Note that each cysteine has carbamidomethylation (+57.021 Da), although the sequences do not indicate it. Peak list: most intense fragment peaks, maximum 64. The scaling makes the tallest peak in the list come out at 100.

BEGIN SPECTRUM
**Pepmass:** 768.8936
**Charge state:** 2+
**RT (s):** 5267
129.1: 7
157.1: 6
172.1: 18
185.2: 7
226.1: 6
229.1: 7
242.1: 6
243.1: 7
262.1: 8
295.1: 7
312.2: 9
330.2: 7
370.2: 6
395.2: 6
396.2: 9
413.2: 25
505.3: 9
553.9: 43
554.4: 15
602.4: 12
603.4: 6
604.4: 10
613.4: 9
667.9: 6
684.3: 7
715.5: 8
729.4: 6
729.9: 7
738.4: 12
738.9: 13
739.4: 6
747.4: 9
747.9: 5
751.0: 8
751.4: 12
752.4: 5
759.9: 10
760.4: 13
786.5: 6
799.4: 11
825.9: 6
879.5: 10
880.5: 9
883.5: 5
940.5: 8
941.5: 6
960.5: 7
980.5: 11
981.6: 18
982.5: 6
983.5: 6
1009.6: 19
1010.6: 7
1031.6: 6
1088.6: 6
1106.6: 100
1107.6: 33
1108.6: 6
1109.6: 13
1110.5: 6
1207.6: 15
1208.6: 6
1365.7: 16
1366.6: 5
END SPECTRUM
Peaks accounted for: 262.1 is y2 | 613.4 is y5 | 799.4 is y6 | 1009.6 is y8 | 505.3 is y8(2+) | 1106.6 is y9 | 553.9 is y9(2+) | 1207.6 is y10 | 604.4 is y10(2+) | 1365.7 is y12 | 172.1 is b1 | 229.1 is b2 | 330.2 is b3 | 738.4 is b7 | 129.1 is y1-18 | 1088.6 is y9-18 | 312.2 is b3-18 | 413.2 is b4-18 | 759.9 is parent-18(2+) | 1010.6 is y8 13C | 1107.6 is y9 13C | 1208.6 is y10 13C | 1366.6 is y12 13C
Sequence: (carb)-QGTTPPIWHLTDK
Match probability: 90%
Calculated monoisotopic mass: 1535.7732 Da; Backbone bonds with an ion: 8 of 12; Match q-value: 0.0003; Species: Homo sapiens; Residues whose order the peaks leave open: P6-I7, H9-T11, D12-K13

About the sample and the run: Source species: Homo sapiens. Proteins were proteolysed with trypsin. Mass spectrometer Orbitrap Fusion Lumos, fragmentation HCD. Fragment masses are of low resolution, good to about 0.5 m/z.